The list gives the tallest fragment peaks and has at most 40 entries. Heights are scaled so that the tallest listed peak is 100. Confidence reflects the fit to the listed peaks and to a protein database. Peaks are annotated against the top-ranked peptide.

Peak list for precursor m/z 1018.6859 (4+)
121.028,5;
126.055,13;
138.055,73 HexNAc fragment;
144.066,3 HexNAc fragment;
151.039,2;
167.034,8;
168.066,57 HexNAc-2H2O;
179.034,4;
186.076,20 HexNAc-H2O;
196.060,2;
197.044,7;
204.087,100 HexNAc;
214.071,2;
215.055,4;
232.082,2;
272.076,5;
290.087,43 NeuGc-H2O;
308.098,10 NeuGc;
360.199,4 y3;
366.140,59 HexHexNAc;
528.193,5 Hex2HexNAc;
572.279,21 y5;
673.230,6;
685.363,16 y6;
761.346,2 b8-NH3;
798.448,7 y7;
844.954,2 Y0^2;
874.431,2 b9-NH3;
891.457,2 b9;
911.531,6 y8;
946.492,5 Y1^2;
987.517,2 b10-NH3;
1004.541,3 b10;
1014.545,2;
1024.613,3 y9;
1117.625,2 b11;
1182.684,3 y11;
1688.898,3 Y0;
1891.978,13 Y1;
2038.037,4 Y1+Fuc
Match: YTGN[+2382.8202]ASALLILPDQGR [strong, 90%]
PTMs: an N-glycan of composition HexNAc4Hex5Fuc1NeuGc2 on N4; Formula: C164H267N27O91; Mass error: +1.2 ppm; Bonds covered: 7 of 15; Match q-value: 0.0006

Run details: The analysed material came from Mus musculus. The sample: material: blood plasma. Protein digestion was performed with trypsin. MS/MS fragmentation: HCD.